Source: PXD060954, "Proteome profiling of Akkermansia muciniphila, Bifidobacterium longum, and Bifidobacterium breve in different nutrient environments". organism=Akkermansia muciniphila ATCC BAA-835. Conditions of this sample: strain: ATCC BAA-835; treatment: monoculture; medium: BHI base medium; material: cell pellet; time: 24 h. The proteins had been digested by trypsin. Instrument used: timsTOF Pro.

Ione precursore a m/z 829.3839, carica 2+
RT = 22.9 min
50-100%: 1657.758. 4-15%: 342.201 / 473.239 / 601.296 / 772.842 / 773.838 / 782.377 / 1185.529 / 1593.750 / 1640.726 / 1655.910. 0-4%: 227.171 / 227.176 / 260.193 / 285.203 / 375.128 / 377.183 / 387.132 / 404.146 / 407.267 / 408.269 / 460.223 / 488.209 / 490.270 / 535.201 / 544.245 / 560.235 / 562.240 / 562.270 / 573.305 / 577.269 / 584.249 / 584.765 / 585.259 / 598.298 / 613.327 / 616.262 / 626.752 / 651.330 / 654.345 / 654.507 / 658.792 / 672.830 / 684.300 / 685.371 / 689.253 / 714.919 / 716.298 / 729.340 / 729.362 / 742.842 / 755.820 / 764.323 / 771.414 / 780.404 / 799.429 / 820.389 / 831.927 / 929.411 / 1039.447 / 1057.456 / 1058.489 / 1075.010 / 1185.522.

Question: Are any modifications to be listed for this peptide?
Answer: Yes. Modification(s): oxidation on M7.

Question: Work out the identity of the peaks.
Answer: 227.176 [b2] | 260.193 [y2] | 342.201 [b3] | 407.267 [y3] | 473.239 [b4] | 535.201 [internal MQQM(ox)] | 573.305 [a5] | 584.765 [y9-17^2] | 601.296 [b5] | 651.330 [y5] | 658.792 [y10^2] | 684.300 [y11-64^2] | 716.298 [y11^2] | 729.362 [b6] | 764.323 [y12-17^2] | 772.842 [y12^2] | 782.377 [y6] | 820.389 [prec-18^2] | 929.411 [y7] | 1039.447 [y8-18] | 1057.456 [y8] | 1185.529 [y9] | 1657.758 [prec]

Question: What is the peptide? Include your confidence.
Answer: ILDMQQM(ox)MDEFLK
Confidence: 95%

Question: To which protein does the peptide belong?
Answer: PDZ/DHR/GLGF domain protein (Amuc_1844, B2UN50), residues 192 to 204.